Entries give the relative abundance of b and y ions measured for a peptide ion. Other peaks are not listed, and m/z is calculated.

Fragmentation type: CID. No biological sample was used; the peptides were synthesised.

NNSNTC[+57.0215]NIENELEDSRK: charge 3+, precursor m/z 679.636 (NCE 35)
    peak 961.929 / 0.03 "y16^2+"
    peak 904.908 / 1.00 "y15^2+"
    peak 861.392 / 0.67 "y14^2+"
    peak 805.289 / 0.04 "b7"
    peak 804.370 / 0.28 "y13^2+"
    peak 753.846 / 0.12 "y12^2+"
    peak 634.315 / 0.02 "y5"
    peak 616.810 / 0.03 "y10^2+"
    peak 560.267 / 0.07 "y9^2+"
    peak 505.273 / 0.01 "y4"
    peak 495.746 / 0.04 "y8^2+"
    peak 390.246 / 0.02 "y3"
    peak 316.125 / 0.02 "b3"
    peak 229.093 / 0.06 "b2"

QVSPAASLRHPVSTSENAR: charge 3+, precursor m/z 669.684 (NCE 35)
    peak 1097.533 / 0.01 "y10"
    peak 1047.569 / 0.02 "b10"
    peak 960.474 / 0.07 "y9"
    peak 939.993 / 0.03 "y18^2+"
    peak 916.966 / 0.02 "b18^2+"
    peak 910.510 / 0.02 "b9"
    peak 890.458 / 1.00 "y17^2+"
    peak 881.448 / 0.03 "b17^2+"
    peak 863.422 / 0.03 "y8"
    peak 846.942 / 0.59 "y16^2+"
    peak 824.426 / 0.02 "b16^2+"
    peak 798.416 / 0.03 "y15^2+"
    peak 764.353 / 0.24 "y7"
    peak 762.898 / 0.12 "y14^2+"
    peak 754.409 / 0.02 "b8"
    peak 727.379 / 0.17 "y13^2+"
    peak 683.863 / 0.07 "y12^2+"
    peak 677.321 / 0.04 "y6"
    peak 641.325 / 0.02 "b7"
    peak 627.321 / 0.07 "y11^2+"
    peak 622.349 / 0.05 "b12^2+"
    peak 576.274 / 0.04 "y5"
    peak 572.815 / 0.03 "b11^2+"
    peak 554.293 / 0.03 "b6"
    peak 549.270 / 0.04 "y10^2+"
    peak 524.288 / 0.04 "b10^2+"
    peak 489.242 / 0.02 "y4"
    peak 480.741 / 0.17 "y9^2+"
    peak 412.219 / 0.01 "b4"
    peak 360.199 / 0.04 "y3"
    peak 315.166 / 0.03 "b3"
    peak 228.134 / 0.03 "b2"

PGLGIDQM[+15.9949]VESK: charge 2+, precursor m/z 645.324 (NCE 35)
    peak 1192.588 / 0.21 "y11"
    peak 1143.535 / 0.11 "b11"
    peak 1135.566 / 0.14 "y10"
    peak 1056.503 / 0.64 "b10"
    peak 1022.482 / 0.71 "y9"
    peak 965.461 / 0.21 "y8"
    peak 927.460 / 0.21 "b9"
    peak 852.377 / 1.00 "y7"
    peak 828.392 / 0.07 "b8"
    peak 737.350 / 0.71 "y6"
    peak 681.357 / 0.04 "b7"
    peak 609.291 / 0.18 "y5"
    peak 596.798 / 0.11 "y11^2+"
    peak 568.287 / 0.21 "y10^2+"
    peak 553.298 / 0.89 "b6"
    peak 462.256 / 0.11 "y4"
    peak 438.271 / 0.32 "b5"
    peak 363.187 / 0.11 "y3"
    peak 325.187 / 0.21 "b4"
    peak 268.166 / 0.18 "b3"
    peak 234.145 / 0.29 "y2"

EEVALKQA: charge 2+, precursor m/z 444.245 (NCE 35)
    peak 798.436 / 0.01 "b7"
    peak 670.377 / 0.07 "b6"
    peak 629.398 / 0.08 "y6"
    peak 542.282 / 0.06 "b5"
    peak 530.330 / 0.14 "y5"
    peak 459.293 / 0.11 "y4"
    peak 429.198 / 0.03 "b4"
    peak 399.721 / 0.10 "b7^2+"
    peak 358.161 / 0.03 "b3"
    peak 346.208 / 1.00 "y3"
    peak 315.203 / 0.04 "y6^2+"
    peak 259.092 / 0.05 "b2"
    peak 218.114 / 0.07 "y2"

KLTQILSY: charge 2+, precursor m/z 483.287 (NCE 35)
    peak 784.493 / 0.81 "b7"
    peak 724.388 / 0.06 "y6"
    peak 697.461 / 1.00 "b6"
    peak 623.340 / 0.05 "y5"
    peak 584.377 / 0.36 "b5"
    peak 495.281 / 0.13 "y4"
    peak 471.293 / 0.17 "b4"
    peak 392.750 / 0.13 "b7^2+"
    peak 382.197 / 0.26 "y3"
    peak 349.234 / 0.02 "b6^2+"
    peak 343.234 / 0.06 "b3"
    peak 269.113 / 0.84 "y2"
    peak 242.186 / 0.06 "b2"
    peak 182.081 / 0.45 "y1"

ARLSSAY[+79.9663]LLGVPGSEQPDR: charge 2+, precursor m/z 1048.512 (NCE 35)
    peak 1921.906 / 0.05 "b18"
    peak 1868.879 / 0.02 "y17"
    peak 1755.795 / 0.03 "y16"
    peak 1709.826 / 0.05 "b16"
    peak 1668.763 / 0.03 "y15"
    peak 1581.767 / 0.05 "b15"
    peak 1510.694 / 0.02 "y13"
    peak 1365.693 / 0.01 "b13"
    peak 1308.671 / 0.01 "b12"
    peak 1267.664 / 0.04 "y12"
    peak 1211.618 / 0.77 "b11"
    peak 1154.580 / 0.06 "y11"
    peak 1112.550 / 0.05 "b10"
    peak 1055.529 / 0.04 "b9"
    peak 1041.496 / 0.07 "y10"
    peak 1012.994 / 0.02 "y18^2+"
    peak 984.474 / 0.08 "y9"
    peak 942.444 / 0.05 "b8"
    peak 885.406 / 1.00 "y8"
    peak 878.401 / 0.01 "y16^2+"
    peak 829.360 / 0.03 "b7"
    peak 788.353 / 0.01 "y7"
    peak 731.332 / 0.02 "y6"
    peak 644.300 / 0.01 "y5"
    peak 586.331 / 0.01 "b6"
    peak 515.294 / 0.08 "b5"
    peak 428.262 / 0.02 "b4"
    peak 387.199 / 0.03 "y3"
    peak 341.230 / 0.01 "b3"

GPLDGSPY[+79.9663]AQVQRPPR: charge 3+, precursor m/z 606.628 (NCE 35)
    peak 832.401 / 0.38 "y14^2+"
    peak 775.859 / 1.00 "y13^2+"
    peak 752.453 / 0.01 "y6"
    peak 718.346 / 0.53 "y12^2+"
    peak 689.835 / 0.21 "y11^2+"
    peak 653.384 / 0.01 "y5"
    peak 646.319 / 0.71 "y10^2+"
    peak 597.793 / 0.05 "y9^2+"
    peak 527.246 / 0.06 "b6"
    peak 525.326 / 0.02 "y4"
    peak 476.278 / 0.02 "y8^2+"
    peak 440.759 / 0.01 "y7^2+"
    peak 440.214 / 0.04 "b5"
    peak 383.193 / 0.22 "b4"
    peak 376.730 / 0.01 "y6^2+"
    peak 369.224 / 0.05 "y3"
    peak 327.196 / 0.02 "y5^2+"
    peak 268.166 / 0.10 "b3"

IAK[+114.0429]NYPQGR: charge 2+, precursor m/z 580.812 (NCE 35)
    peak 1047.533 / 0.01 "y8"
    peak 986.505 / 0.03 "b8"
    peak 976.496 / 0.08 "y7"
    peak 929.484 / 0.07 "b7"
    peak 801.425 / 0.03 "b6"
    peak 734.358 / 0.58 "y6"
    peak 704.373 / 0.43 "b5"
    peak 620.315 / 0.28 "y5"
    peak 541.309 / 0.11 "b4"
    peak 524.270 / 0.59 "y8^2+"
    peak 488.752 / 0.97 "y7^2+"
    peak 465.246 / 0.02 "b7^2+"
    peak 457.252 / 1.00 "y4"
    peak 427.266 / 0.38 "b3"
    peak 360.199 / 0.05 "y3"
    peak 232.140 / 0.09 "y2"
    peak 185.128 / 0.02 "b2"
    peak 175.119 / 0.01 "y1"

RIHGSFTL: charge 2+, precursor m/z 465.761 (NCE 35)
    peak 799.421 / 0.09 "b7"
    peak 698.373 / 0.43 "b6"
    peak 661.330 / 0.09 "y6"
    peak 551.305 / 0.18 "b5"
    peak 524.271 / 0.07 "y5"
    peak 407.251 / 0.31 "b3"
    peak 400.214 / 1.00 "b7^2+"
    peak 380.218 / 0.04 "y3"
    peak 349.690 / 0.28 "b6^2+"
    peak 276.156 / 0.03 "b5^2+"
    peak 270.192 / 0.07 "b2"
    peak 233.150 / 0.25 "y2"

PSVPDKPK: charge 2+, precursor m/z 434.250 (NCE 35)
    peak 770.441 / 0.10 "y7"
    peak 683.409 / 0.16 "y6"
    peak 624.335 / 0.03 "b6"
    peak 584.340 / 1.00 "y5"
    peak 496.240 / 0.10 "b5"
    peak 487.287 / 0.02 "y4"
    peak 385.724 / 0.07 "y7^2+"
    peak 381.213 / 0.02 "b4"
    peak 372.261 / 0.12 "y3"
    peak 361.198 / 0.01 "b7^2+"
    peak 342.208 / 0.03 "y6^2+"
    peak 292.674 / 0.02 "y5^2+"
    peak 284.160 / 0.19 "b3"
    peak 244.166 / 0.04 "y2"
    peak 185.092 / 0.13 "b2"

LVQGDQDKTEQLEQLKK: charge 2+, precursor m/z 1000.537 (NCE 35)
    peak 1853.960 / 0.03 "b16"
    peak 1787.913 / 0.02 "y15"
    peak 1725.865 / 0.21 "b15"
    peak 1659.855 / 0.20 "y14"
    peak 1612.781 / 0.17 "b14"
    peak 1602.833 / 0.06 "y13"
    peak 1487.806 / 0.36 "y12"
    peak 1484.723 / 0.32 "b13"
    peak 1359.748 / 0.29 "y11"
    peak 1355.680 / 0.24 "b12"
    peak 1244.721 / 0.84 "y10"
    peak 1242.596 / 0.28 "b11"
    peak 1116.626 / 0.62 "y9"
    peak 1114.537 / 0.28 "b10"
    peak 1015.578 / 0.21 "y8"
    peak 985.495 / 0.23 "b9"
    peak 943.995 / 0.16 "y16^2+"
    peak 927.484 / 0.19 "b16^2+"
    peak 894.460 / 0.29 "y15^2+"
    peak 886.536 / 1.00 "y7"
    peak 884.447 / 0.21 "b8"
    peak 863.436 / 0.39 "b15^2+"
    peak 830.431 / 0.32 "y14^2+"
    peak 806.894 / 0.36 "b14^2+"
    peak 801.920 / 0.11 "y13^2+"
    peak 758.477 / 0.26 "y6"
    peak 756.352 / 0.36 "b7"
    peak 744.407 / 0.07 "y12^2+"
    peak 742.865 / 0.17 "b13^2+"
    peak 680.378 / 0.02 "y11^2+"
    peak 678.344 / 0.08 "b12^2+"
    peak 645.393 / 0.24 "y5"
    peak 641.325 / 0.12 "b6"
    peak 622.864 / 0.07 "y10^2+"
    peak 621.802 / 0.03 "b11^2+"
    peak 557.772 / 0.03 "b10^2+"
    peak 516.350 / 0.23 "y4"
    peak 513.267 / 0.18 "b5"
    peak 508.293 / 0.03 "y8^2+"
    peak 493.251 / 0.02 "b9^2+"
    peak 442.727 / 0.01 "b8^2+"
    peak 398.240 / 0.02 "b4"
    peak 388.292 / 0.06 "y3"
    peak 341.218 / 0.07 "b3"

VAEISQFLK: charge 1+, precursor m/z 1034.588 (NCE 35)
    peak 935.520 / 0.11 "y8"
    peak 888.483 / 0.38 "b8"
    peak 864.483 / 0.42 "y7"
    peak 775.398 / 0.98 "b7"
    peak 735.440 / 1.00 "y6"
    peak 628.330 / 0.39 "b6"
    peak 622.356 / 0.94 "y5"
    peak 535.324 / 0.25 "y4"
    peak 500.271 / 0.10 "b5"
    peak 413.239 / 0.17 "b4"
    peak 407.265 / 0.32 "y3"
    peak 300.155 / 0.07 "b3"